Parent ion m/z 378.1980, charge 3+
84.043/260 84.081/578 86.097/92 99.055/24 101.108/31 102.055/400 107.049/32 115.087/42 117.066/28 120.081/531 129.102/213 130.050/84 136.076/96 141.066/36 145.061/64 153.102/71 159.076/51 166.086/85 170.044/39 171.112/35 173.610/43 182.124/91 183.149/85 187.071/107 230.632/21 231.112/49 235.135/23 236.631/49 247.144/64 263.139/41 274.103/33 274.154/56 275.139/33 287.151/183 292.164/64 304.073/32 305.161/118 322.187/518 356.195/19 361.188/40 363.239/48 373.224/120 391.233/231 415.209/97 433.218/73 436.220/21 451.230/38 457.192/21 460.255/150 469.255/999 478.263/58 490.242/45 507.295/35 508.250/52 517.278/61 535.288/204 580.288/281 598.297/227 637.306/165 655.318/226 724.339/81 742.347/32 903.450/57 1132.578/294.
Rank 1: KYVSGEFRF
Reliability: very high
PTMs: none; Elemental formula: C54H77N13O14; Theoretical neutral mass: 1131.5713 Da; Error: +0.8 ppm; Explained intensity: 81%; Cleavages seen: 7 of 8; Organism: Homo sapiens; Neutral mass: 1131.572 Da
Peak annotations: Imm-E-H2O = 84.04, Imm-K-NH3 = 84.08, a1 = 101.11, Imm-E = 102.06, int SG-CO = 117.07, Imm-F = 120.08, Imm-Y = 136.08, int SG = 145.06, int GE-CO = 159.08, y1 = 166.09, int GE = 187.07, b4-H2O++ = 230.63, int YV = 263.14, int SGE = 274.10, b2-H2O = 274.15, b2-NH3 = 275.14, b2 = 292.16, y2-NH3 = 305.16, y2 = 322.19, a3 = 363.24, b3-H2O = 373.22, b3 = 391.23, int EFR-H2O = 415.21, int EFR = 433.22, b4-H2O = 460.26, y3 = 469.26, b4 = 478.26, int GEFR = 490.24, a5 = 507.30, b5-H2O = 517.28, b5 = 535.29, y4-H2O = 580.29, y4 = 598.30, y5-H2O = 637.31, y5 = 655.32, y6-H2O = 724.34, y6 = 742.35, parent = 1132.58

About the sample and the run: The specimen is from Homo sapiens. Sample conditions: extract: MHC class I immunoprecipitated peptides. Was there a digestion step? No, the peptides were measured without protease treatment. Note that the instrument was orbitrap.